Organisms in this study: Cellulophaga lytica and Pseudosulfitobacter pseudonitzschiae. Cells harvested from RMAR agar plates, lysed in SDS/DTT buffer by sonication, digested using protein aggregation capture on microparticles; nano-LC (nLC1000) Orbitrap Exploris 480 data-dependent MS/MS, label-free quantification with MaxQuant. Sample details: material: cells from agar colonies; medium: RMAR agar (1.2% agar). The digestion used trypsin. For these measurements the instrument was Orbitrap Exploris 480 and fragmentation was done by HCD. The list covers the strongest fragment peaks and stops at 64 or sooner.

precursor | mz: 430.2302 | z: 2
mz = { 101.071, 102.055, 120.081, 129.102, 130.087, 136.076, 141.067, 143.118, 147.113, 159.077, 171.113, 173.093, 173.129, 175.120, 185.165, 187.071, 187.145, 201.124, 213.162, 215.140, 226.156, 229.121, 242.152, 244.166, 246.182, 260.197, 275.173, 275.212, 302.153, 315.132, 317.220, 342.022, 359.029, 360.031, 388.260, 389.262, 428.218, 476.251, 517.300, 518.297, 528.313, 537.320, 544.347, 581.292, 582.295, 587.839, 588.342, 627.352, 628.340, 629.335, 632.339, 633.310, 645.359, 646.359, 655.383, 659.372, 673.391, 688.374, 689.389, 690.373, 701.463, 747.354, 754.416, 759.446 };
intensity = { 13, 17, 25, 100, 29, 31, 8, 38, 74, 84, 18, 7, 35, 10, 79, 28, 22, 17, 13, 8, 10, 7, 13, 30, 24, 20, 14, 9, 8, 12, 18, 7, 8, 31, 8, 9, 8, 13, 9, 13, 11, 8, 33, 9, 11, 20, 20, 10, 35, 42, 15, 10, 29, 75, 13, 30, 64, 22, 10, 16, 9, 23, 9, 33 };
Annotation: y1+ +K at 147.113; y2+ +V at 246.182; y5+ +NAL at 544.347; y6+ +E at 673.391; b2+ +DA at 187.071; y1-H2O+ at 129.102; y1-NH3+ at 130.087; y6-H2O+ at 655.383; a2+ at 159.077; internal AEN at 315.132; immonium E at 102.055
Match: DAENALVK (fairly confident)
Modifications: none; Elemental formula: C36H62N10O14; Calculated monoisotopic mass: 858.4447 Da; Cleavages seen: 4 of 7; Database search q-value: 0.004; Source protein: Serine hydroxymethyltransferase (glyA, F0R9X8); Protein positions: 338-345; Protein's organism: Cellulophaga lytica; Precursor neutral mass: 858.446 Da; Order taken from the database: D1-A2, N4-L6